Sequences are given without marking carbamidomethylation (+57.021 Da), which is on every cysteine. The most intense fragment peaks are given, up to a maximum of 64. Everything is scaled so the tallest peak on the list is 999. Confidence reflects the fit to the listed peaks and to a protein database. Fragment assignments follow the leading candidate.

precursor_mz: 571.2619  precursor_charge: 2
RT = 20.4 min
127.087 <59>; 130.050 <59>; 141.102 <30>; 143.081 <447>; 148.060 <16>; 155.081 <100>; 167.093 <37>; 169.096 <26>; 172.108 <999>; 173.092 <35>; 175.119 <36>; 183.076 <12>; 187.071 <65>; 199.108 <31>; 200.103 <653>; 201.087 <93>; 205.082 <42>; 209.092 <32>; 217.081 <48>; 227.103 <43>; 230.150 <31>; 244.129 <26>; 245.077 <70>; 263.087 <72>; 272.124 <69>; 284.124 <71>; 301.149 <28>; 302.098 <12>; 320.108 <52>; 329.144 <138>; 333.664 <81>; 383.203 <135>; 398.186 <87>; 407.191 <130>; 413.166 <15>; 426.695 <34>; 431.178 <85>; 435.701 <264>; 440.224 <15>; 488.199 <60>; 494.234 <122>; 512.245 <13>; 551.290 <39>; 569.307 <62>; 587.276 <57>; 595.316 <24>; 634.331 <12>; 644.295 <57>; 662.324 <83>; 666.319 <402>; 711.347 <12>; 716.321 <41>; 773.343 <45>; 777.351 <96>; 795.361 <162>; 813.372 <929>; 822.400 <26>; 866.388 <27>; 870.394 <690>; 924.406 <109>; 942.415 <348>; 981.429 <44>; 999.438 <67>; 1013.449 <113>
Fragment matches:
mz,ion
205.082,y2+ +EG
320.108,y3+ +D
488.199,y5+ +PA
644.295,y6+ +R
773.343,y7+ +E
870.394,y8+ +P
435.701,y8++
999.438,y9+ +E
143.081,b2+ +AA
272.124,b3+ +E
187.071,y2-H2O+
302.098,y3-H2O+
426.695,y8-H2O++
981.429,y9-H2O+
244.129,a3+
284.124,internal PAD
383.203,internal PER
413.166,internal PADE
440.224,internal RPAD
512.245,internal EPER
551.290,internal PERPA
666.319,internal PERPAD
Candidate: AAEPERPADEG, very strong
Chemical formula: C46H72N14O20
Theoretical neutral mass: 1140.5047 Da
Bond coverage: 7 of 10
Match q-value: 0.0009
Source protein: Filensin (BFSP1, Q12934)
Protein positions: 24-34
Organism: Homo sapiens
Observed mass: 1140.509 Da
Peptide ends: one end was not made by the enzyme

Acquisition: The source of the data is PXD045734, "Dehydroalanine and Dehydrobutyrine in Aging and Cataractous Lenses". Sample: Homo sapiens. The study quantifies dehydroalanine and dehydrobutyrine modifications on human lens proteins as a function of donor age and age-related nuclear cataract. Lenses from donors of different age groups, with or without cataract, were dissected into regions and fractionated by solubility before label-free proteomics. The sample: material: lens fiber cells; extract: urea-insoluble fraction; lens region: inner nucleus. The enzyme used for digestion was trypsin. Instrument = Q Exactive; fragmentation = HCD.